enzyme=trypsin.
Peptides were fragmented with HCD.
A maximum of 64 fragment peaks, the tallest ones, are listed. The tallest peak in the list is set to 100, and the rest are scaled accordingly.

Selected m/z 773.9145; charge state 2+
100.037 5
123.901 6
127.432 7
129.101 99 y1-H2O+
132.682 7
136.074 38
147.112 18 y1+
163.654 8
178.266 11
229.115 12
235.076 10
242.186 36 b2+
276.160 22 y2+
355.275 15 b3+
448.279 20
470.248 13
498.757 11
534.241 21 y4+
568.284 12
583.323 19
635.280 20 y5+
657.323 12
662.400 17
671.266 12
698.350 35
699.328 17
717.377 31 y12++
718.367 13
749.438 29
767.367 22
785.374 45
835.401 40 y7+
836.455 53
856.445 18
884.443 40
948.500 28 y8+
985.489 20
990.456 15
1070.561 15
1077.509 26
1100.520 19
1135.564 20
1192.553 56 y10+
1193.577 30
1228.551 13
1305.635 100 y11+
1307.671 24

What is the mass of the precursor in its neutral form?
Taking the proton mass 1.00728 off the m/z and then multiplying by 2 gives 1545.814 Da.

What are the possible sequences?
LKLDEISLTEEEK
Certainty: 0.99